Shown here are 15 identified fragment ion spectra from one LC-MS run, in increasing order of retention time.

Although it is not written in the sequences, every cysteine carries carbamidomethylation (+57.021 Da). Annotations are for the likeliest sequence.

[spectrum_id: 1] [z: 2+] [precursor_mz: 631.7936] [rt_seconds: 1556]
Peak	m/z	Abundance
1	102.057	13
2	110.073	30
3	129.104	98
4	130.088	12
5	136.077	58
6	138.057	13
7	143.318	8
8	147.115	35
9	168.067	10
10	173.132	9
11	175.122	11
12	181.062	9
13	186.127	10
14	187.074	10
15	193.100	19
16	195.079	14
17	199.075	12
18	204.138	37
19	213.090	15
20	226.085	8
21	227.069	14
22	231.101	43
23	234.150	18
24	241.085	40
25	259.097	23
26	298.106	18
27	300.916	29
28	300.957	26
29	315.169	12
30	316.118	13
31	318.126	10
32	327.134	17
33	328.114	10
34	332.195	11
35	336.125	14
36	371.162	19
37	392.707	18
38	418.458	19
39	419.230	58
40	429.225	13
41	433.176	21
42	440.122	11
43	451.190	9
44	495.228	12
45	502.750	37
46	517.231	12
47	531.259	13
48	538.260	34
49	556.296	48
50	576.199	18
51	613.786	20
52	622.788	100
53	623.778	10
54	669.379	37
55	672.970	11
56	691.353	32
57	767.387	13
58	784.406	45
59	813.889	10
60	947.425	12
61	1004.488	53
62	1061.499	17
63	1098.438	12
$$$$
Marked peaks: {"a1+": 102.057, "imm(H)": 110.073, "y1-H2O+": 129.104, "y1-NH3+": 130.088, "imm(Y)": 136.077, "y1+": 147.115, "y2-H2O+": 186.127, "EG internal": 187.074, "y2+": 204.138, "a2+": 231.101, "b2-H2O+": 241.085, "b2+": 259.097, "b3-H2O+": 298.106, "y3-NH3+": 315.169, "b3+": 316.118, "y3+": 332.195, "GYD internal": 336.125, "y7++": 392.707, "y4+": 419.230, "y9++": 502.750, "y5+": 556.296, "b5-H2O+": 576.199, "p-H2O++": 622.788, "y6+": 669.379, "y7+": 784.406, "y9+": 1004.488}
First choice: EEGYDIHSQGK, probability 0.99

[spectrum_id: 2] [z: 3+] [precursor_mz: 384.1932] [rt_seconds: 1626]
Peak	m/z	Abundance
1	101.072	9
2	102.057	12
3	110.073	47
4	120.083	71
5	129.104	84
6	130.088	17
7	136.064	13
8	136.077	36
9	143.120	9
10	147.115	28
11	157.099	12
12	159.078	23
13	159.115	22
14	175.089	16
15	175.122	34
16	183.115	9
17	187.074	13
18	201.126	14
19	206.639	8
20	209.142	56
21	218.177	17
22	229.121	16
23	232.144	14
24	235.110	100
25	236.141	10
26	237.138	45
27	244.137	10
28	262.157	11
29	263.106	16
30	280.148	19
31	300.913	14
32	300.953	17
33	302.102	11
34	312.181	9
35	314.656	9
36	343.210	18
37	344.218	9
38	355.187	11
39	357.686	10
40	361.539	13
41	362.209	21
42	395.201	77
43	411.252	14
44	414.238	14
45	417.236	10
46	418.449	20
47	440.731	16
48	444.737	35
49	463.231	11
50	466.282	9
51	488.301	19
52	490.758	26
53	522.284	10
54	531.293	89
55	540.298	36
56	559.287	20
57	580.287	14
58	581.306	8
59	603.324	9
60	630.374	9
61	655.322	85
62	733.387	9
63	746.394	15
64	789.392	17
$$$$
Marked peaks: {"imm(Q)": 101.072, "imm(E)": 102.057, "imm(F)": 120.083, "y1+": 175.122, "y2+": 232.144, "a2+": 235.110, "y4-NH3++": 236.141, "b2+": 263.106, "GED internal": 302.102, "y3-NH3+": 343.210, "y6-H2O++": 357.686, "y7++": 395.201, "y8++": 444.737, "y4+": 488.301, "y5+": 603.324, "y7+": 789.392}
First choice: DFVGEDQKGR, probability 0.99

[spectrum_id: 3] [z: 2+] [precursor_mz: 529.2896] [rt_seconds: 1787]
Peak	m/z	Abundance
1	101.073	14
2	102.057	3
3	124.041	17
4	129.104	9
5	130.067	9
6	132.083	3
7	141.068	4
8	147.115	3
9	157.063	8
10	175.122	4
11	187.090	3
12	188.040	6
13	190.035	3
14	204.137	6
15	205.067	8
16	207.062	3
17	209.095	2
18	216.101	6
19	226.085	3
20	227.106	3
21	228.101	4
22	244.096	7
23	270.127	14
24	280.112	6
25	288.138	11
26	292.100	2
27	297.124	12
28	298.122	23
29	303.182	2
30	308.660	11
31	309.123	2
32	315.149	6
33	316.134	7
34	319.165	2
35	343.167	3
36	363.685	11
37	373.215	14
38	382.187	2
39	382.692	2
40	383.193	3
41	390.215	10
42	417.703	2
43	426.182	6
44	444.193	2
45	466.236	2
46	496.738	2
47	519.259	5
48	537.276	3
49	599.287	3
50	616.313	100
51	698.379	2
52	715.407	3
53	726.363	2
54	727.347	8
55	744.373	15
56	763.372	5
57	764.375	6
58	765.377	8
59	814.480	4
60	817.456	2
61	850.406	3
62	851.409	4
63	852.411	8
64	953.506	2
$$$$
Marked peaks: {"imm(Q)": 101.073, "imm(E)": 102.057, "y1-H2O+": 129.104, "y1+": 147.115, "a2+": 216.101, "b2-H2O+": 226.085, "b2+": 244.096, "b3+": 343.167, "y3+": 373.215, "y6-NH3+": 698.379, "y6+": 715.407, "y7+": 814.480}
First choice: NEVQTIPEK, probability 0.90
Looks chimeric with: GM(+15.99)SPEAFDGK [z=2] - y2+ 204.137, b2+ 205.067, b3+ 292.100, y3+ 319.165, y4+ 466.236, y5+ 537.276, y7+ 763.372, y8+ 850.406

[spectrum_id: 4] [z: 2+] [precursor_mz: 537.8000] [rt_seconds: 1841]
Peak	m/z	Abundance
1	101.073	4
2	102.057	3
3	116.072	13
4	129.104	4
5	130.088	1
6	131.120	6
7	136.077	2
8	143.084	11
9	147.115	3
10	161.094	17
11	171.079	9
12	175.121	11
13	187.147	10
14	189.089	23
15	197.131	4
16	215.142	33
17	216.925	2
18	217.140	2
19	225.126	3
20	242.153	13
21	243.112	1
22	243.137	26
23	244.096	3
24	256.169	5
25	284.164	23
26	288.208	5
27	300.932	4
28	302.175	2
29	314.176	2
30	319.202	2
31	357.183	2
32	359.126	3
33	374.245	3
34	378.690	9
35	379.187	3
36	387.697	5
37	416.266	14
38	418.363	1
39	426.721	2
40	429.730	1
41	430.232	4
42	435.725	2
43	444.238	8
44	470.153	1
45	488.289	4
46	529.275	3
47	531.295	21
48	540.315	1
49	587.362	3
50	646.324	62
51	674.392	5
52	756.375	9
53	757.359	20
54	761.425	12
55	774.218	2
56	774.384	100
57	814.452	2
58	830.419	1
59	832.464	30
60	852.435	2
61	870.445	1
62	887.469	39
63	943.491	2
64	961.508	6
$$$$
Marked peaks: {"imm(E)": 102.057, "y1-H2O+": 129.104, "y1-NH3+": 130.088, "y1+": 147.115, "a2+": 215.142, "b2-H2O+": 225.126, "NGA internal": 243.112, "b2+": 243.137, "b3+": 314.176, "y4+": 374.245, "y5+": 488.289, "y6+": 587.362, "y7+": 674.392, "y8+": 761.425, "y9-H2O+": 814.452, "y9+": 832.464, "y10-H2O+": 943.491, "y10+": 961.508}
First choice: LEASSVNGAVK, probability 0.99
Looks chimeric with: STIQDDQIR [z=2] - y1+ 175.121, b2+ 189.089, y2+ 288.208, b3+ 302.175, y3+ 416.266, b4+ 430.232, y4+ 531.295, y5+ 646.324, y6+ 774.384, y7+ 887.469

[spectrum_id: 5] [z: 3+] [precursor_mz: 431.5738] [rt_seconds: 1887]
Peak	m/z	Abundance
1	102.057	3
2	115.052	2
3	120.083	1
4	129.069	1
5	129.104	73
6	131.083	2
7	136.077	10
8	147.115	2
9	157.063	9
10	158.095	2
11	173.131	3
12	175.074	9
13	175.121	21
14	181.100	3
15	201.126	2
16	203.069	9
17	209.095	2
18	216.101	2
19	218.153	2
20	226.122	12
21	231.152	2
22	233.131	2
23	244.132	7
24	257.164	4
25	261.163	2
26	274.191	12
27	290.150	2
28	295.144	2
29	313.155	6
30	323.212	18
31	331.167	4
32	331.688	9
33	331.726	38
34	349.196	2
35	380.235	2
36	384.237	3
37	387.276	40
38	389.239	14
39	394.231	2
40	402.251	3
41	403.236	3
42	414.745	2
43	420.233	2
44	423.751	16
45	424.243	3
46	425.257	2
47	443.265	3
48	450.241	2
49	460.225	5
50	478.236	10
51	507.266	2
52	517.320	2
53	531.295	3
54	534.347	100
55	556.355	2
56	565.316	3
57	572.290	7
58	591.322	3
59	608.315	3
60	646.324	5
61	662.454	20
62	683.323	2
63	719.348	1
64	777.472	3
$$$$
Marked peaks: {"imm(E)": 102.057, "y1-H2O+": 129.104, "y1+": 147.115, "y2-NH3+": 201.126, "y2+": 218.153, "b2-NH3+": 226.122, "y3+": 349.196, "y4+": 420.233, "b4-H2O+": 425.257, "b4+": 443.265, "y5+": 507.266, "b5+": 556.355, "y6+": 608.315, "y7-H2O+": 719.348}
First choice: KNVTIETSAMAK, probability 0.90

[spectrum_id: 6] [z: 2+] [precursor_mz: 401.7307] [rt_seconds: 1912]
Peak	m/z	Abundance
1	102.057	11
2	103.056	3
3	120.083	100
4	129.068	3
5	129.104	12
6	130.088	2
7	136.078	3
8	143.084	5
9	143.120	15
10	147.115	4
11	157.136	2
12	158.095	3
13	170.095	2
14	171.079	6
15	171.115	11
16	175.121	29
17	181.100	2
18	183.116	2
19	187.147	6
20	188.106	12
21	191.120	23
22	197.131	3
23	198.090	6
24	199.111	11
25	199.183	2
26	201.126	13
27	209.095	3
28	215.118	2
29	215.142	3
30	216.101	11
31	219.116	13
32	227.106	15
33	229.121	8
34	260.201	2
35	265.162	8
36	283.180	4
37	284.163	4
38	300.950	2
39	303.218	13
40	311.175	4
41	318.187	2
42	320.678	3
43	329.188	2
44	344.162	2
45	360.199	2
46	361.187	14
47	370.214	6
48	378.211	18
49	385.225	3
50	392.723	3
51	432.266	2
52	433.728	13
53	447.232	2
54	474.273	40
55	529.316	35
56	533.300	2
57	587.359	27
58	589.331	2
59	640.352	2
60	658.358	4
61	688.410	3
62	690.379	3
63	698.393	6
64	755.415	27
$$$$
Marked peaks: {"y1-NH3+": 158.095, "y1+": 175.121, "a2+": 188.106, "b2-H2O+": 198.090, "b2+": 216.101, "b3-H2O+": 311.175, "b3+": 329.188, "y3-NH3+": 344.162, "y3+": 361.187, "p-H2O++": 392.723, "y4+": 474.273, "y5+": 587.359, "y6+": 688.410}
First choice: NTILADR, probability 0.99

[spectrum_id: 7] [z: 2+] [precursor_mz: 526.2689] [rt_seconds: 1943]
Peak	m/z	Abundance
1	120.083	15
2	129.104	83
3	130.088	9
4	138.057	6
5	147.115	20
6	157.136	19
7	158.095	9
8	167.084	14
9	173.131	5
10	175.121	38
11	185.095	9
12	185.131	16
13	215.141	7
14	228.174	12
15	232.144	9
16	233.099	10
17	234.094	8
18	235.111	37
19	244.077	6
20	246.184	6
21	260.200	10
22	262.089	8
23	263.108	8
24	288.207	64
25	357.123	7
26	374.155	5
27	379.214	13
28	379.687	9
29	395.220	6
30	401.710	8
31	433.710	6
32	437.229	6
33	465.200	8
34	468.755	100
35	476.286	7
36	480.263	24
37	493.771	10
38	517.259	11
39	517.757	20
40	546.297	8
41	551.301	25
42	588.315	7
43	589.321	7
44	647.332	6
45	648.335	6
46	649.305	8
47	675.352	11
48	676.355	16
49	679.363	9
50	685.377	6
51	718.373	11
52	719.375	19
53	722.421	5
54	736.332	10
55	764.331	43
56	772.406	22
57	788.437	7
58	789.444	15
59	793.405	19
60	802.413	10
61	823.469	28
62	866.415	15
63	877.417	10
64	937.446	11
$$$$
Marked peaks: {"imm(F)": 120.083, "y1-NH3+": 158.095, "y1+": 175.121, "a2+": 235.111, "b2+": 263.108, "y2+": 288.207, "b6-NH3++": 374.155, "y6++": 395.220, "y7++": 468.755, "p-H2O++": 517.259, "p-NH3++": 517.757, "y4+": 546.297, "y5-NH3+": 685.377, "a6+": 736.332, "b6+": 764.331, "y6-NH3+": 772.406, "b7+": 877.417}
First choice: DFSREELR, probability 0.99
Looks chimeric with: EMNQATFGR [z=2] - y2+ 232.144, y3+ 379.214, y4+ 480.263, y5+ 551.301, y6+ 679.363, y7+ 793.405

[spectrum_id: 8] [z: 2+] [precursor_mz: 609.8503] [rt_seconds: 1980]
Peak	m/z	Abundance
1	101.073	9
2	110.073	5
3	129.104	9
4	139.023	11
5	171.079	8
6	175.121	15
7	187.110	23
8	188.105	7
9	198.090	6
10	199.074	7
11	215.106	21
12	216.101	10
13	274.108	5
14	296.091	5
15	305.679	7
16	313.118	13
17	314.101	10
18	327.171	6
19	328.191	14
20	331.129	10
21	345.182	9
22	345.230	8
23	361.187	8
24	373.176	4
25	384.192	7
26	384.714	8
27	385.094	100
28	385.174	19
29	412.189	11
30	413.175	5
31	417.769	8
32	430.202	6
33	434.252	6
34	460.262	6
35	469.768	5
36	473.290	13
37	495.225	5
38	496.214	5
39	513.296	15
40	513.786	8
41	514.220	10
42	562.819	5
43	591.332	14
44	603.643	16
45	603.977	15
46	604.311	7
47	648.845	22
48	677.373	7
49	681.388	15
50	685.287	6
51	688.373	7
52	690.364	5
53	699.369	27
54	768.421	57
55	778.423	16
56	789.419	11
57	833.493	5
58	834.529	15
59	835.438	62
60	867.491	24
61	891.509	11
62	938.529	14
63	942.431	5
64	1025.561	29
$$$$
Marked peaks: {"y1-H2O+": 129.104, "a2+": 187.110, "b2+": 215.106, "b3+": 328.191, "y6+": 677.373, "y7+": 778.423, "y8+": 891.509}
First choice: DVILTSAM(+15.99)KPK, probability 0.90

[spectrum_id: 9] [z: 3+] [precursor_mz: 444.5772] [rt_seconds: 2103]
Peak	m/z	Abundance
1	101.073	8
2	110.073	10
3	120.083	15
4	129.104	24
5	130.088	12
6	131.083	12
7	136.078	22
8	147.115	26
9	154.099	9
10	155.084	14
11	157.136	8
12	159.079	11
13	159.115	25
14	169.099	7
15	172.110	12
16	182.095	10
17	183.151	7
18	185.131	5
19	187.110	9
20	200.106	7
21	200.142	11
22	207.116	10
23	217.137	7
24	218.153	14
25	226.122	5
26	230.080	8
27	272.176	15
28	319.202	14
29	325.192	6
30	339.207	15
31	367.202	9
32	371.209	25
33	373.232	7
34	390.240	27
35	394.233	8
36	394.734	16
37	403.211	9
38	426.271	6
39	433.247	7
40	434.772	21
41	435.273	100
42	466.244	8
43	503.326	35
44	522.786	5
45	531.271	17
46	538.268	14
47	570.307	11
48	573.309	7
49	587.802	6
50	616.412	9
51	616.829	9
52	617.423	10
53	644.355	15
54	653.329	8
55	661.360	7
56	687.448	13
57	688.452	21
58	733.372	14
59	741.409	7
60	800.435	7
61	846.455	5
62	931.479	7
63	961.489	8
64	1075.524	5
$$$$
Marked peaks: {"a2+": 159.115, "b2-H2O+": 169.099, "b2+": 187.110, "y2+": 272.176, "y8++": 466.244, "y9++": 522.786, "y10++": 573.309, "y11++": 616.829, "y7+": 800.435, "y8+": 931.479}
First choice: VSTLMGDKVEPR, probability 0.90
Looks chimeric with: ASVNDLYHNATK [z=3] - y1+ 147.115, b2+ 159.079, y3+ 319.202, y4+ 433.247, y5+ 570.307, y6+ 733.372, y7+ 846.455, y8+ 961.489, y9+ 1075.524

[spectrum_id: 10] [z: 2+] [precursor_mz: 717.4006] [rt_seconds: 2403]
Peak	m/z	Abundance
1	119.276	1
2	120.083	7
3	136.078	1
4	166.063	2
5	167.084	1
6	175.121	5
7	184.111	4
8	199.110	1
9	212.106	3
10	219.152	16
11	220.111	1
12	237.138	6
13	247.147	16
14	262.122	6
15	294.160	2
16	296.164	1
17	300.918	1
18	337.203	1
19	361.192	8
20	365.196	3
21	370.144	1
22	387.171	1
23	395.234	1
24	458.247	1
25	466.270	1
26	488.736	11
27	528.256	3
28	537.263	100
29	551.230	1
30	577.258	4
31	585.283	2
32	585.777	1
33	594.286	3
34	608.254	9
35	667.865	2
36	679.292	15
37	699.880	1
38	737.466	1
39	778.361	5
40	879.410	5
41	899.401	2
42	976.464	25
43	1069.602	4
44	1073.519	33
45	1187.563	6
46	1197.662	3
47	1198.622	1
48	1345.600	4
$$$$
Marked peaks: {"b2+": 237.138, "b3+": 294.160, "a4+": 337.203, "b4+": 365.196, "y14++": 667.865, "y11+": 1069.602, "y13+": 1197.662}
First choice: VHGAPLGVDGIEAAK, probability 0.90
Looks chimeric with: VFNPPTVAGTCDR [z=2] - y1+ 175.121, b2+ 247.147, b3+ 361.192, b4+ 458.247, y4+ 551.230, y5+ 608.254, y6+ 679.292, y7+ 778.361, y8+ 879.410, y9+ 976.464, y10+ 1073.519, y11+ 1187.563

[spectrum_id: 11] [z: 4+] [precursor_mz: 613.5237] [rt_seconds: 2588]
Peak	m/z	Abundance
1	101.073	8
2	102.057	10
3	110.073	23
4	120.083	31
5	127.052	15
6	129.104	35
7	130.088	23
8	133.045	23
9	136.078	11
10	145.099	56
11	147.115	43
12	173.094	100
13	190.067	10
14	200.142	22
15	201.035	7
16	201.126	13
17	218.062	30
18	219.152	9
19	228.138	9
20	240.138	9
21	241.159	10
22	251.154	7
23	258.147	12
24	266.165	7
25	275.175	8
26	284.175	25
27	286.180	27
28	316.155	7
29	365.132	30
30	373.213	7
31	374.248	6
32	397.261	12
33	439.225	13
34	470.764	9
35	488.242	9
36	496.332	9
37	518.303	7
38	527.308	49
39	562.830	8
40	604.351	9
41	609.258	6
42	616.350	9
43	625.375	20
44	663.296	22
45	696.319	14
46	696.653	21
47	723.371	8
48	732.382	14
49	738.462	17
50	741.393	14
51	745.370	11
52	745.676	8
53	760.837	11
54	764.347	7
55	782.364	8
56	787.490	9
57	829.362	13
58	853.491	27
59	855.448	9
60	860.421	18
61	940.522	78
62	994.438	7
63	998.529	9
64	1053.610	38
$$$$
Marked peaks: {"imm(E)": 102.057, "imm(H)": 110.073, "imm(F)": 120.083, "y1-H2O+": 129.104, "y1-NH3+": 130.088, "a1+": 133.045, "imm(Y)": 136.078, "y1+": 147.115, "a2+": 190.067, "b2+": 218.062, "y2-H2O+": 258.147, "SDL internal": 316.155, "b3+": 365.132, "y3+": 439.225, "y17+++": 663.296, "y18+++": 696.319, "y18+++ iso1": 696.653, "y13++": 760.837, "y20+++": 764.347, "y6+": 782.364, "y14++": 829.362, "y17++": 994.438}
First choice: CGFVGCIHGSDLNDHDLDYEK, probability 0.90
Looks chimeric with: TALSDIEVIHK [z=2] - b2+ 173.094, y2+ 284.175, b3+ 286.180, b4+ 373.213, y3+ 397.261, b5+ 488.242, y4+ 496.332, y5+ 625.375, y6+ 738.462, y7+ 853.491, y8+ 940.522, y9+ 1053.610

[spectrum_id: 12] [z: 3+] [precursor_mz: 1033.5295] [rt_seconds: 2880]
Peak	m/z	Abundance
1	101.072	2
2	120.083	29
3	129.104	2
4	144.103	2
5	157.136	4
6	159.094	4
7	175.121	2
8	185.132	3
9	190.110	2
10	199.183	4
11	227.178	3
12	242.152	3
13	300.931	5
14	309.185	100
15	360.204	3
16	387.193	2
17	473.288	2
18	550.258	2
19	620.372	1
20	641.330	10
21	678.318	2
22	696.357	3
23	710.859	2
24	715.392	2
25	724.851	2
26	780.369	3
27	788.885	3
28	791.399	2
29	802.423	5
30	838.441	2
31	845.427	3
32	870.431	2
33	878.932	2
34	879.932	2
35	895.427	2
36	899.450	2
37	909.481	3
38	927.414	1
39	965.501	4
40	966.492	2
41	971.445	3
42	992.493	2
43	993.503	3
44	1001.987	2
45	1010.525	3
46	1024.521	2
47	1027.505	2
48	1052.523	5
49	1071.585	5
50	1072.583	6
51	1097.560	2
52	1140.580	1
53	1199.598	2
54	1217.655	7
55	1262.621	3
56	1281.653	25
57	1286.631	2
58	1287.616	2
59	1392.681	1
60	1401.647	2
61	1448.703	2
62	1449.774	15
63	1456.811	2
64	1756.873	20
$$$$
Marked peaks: {"imm(Q)": 101.072, "y1-H2O+": 129.104, "a2+": 157.136, "imm(W)": 159.094, "b2+": 185.132, "b4+": 387.193, "b5+": 550.258, "y6+": 620.372, "y13++": 641.330, "b6+": 678.318, "y14-H2O++": 696.357, "b12++": 724.851, "b13-NH3++": 780.369, "b13++": 788.885, "b7+": 791.399, "y8+": 838.441, "b14++": 845.427, "y9+": 909.481, "b17-H2O++": 992.493, "y10-NH3+": 993.503, "y10+": 1010.525, "y19-NH3++": 1024.521, "p-H2O+++": 1027.505, "y11+": 1097.560, "y13-CH4SO+": 1217.655, "b11+": 1262.621, "y13+": 1281.653, "y14-NH3+": 1392.681, "b12+": 1448.703}
First choice: AISDYQLDKNNWQLQPSSTAAM(+15.99)TSTLAK, probability 0.90

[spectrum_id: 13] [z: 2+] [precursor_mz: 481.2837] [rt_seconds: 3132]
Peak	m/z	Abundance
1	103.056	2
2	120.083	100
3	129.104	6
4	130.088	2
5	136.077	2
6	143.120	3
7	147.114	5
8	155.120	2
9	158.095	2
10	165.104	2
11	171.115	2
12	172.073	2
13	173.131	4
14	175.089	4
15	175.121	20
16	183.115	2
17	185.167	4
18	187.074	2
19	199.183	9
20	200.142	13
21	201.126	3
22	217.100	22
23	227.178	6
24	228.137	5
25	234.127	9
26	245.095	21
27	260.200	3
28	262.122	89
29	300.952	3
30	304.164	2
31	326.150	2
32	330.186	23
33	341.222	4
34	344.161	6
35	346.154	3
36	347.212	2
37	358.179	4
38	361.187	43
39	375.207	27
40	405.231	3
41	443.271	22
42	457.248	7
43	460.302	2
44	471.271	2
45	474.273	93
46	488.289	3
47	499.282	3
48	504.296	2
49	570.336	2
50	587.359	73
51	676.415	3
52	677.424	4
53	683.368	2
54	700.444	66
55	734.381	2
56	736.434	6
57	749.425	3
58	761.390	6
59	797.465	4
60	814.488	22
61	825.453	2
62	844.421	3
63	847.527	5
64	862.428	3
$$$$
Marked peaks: {"imm(F)": 120.083, "IG-CO internal": 143.120, "y1-NH3+": 158.095, "IG internal": 171.115, "y1+": 175.121, "GE internal": 187.074, "LL-CO internal": 199.183, "NL-CO internal": 200.142, "LL internal": 227.178, "NL internal": 228.137, "a2+": 234.127, "b2-NH3+": 245.095, "b2+": 262.122, "y2+": 304.164, "NLL internal": 341.222, "y3-NH3+": 344.161, "a3+": 347.212, "b3-NH3+": 358.179, "y3+": 361.187, "b3+": 375.207, "y4-NH3+": 457.248, "y4+": 474.273, "b4+": 488.289, "y5-NH3+": 570.336, "y5+": 587.359, "y6+": 700.444, "y7-NH3+": 797.465, "y7+": 814.488}
First choice: FNLLIGER, probability 0.99

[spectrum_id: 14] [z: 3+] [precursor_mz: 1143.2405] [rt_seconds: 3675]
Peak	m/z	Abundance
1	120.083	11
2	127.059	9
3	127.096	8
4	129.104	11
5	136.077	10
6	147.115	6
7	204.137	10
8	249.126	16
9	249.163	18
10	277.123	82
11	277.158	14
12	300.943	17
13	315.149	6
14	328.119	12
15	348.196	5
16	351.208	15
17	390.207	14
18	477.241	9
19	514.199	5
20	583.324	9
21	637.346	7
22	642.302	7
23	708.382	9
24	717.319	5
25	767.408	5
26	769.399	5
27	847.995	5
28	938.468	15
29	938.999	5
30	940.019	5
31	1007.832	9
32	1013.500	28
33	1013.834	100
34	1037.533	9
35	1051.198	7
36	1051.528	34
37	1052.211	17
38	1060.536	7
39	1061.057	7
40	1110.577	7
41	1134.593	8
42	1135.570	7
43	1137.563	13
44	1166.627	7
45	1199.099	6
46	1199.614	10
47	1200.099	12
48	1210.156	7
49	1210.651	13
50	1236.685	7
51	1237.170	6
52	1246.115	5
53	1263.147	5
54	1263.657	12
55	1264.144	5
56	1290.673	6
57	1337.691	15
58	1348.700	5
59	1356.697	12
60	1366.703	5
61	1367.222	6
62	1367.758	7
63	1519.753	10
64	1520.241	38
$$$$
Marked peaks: {"imm(F)": 120.083, "y1-H2O+": 129.104, "y1+": 147.115, "y2+": 204.137, "a2+": 249.126, "b2+": 277.123, "PDD internal": 328.119, "y3+": 351.208, "b3+": 390.207, "PDDW internal": 514.199, "y11++": 583.324, "y6+": 637.346, "y7+": 708.382, "b6+": 717.319, "y15++": 769.399, "y9+": 938.468, "b8-H2O+": 1013.500, "y10+": 1037.533, "y29+++": 1051.198, "y22++": 1134.593, "p-NH3+++": 1137.563, "y23++": 1199.099, "y24++": 1263.147, "y12-NH3+": 1263.657, "y13+": 1337.691, "y28++": 1519.753}
First choice: FEIPDDWKETATETLNTVGDKVTEAGTQFGK, probability 0.90

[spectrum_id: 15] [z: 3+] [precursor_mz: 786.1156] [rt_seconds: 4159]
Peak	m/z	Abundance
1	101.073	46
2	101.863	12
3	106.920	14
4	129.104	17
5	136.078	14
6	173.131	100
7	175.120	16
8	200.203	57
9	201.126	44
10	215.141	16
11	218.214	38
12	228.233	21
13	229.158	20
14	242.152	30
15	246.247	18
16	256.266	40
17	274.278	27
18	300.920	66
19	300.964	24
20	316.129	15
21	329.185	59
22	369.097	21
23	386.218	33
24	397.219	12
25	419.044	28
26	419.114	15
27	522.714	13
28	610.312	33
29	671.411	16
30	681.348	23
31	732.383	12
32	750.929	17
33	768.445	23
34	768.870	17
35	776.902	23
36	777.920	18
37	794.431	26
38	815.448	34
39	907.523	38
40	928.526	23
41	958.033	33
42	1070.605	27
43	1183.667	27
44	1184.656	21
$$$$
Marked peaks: {"imm(Q)": 101.073, "imm(Y)": 136.078, "a2+": 173.131, "y1+": 175.120, "b2+": 201.126, "LT internal": 215.141, "IQ internal": 242.152, "b3+": 329.185, "y3+": 386.218, "y5+": 610.312, "y6+": 681.348, "y13++": 750.929, "y7+": 794.431, "y14++": 815.448, "y8+": 907.523, "y17++": 958.033, "y10+": 1183.667}
First choice: SIQLTALEFGILYLLASHPNR, probability 0.99

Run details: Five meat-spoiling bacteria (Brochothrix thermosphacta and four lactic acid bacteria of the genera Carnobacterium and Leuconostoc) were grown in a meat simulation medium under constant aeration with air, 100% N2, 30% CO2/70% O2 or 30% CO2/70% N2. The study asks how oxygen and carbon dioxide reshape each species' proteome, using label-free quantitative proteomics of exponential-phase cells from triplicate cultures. The sample: material: bacterial cells; medium: meat simulation medium; time: exponential growth phase. Digestion: trypsin. Fragment spectra were generated by HCD and measured on Q Exactive HF-X.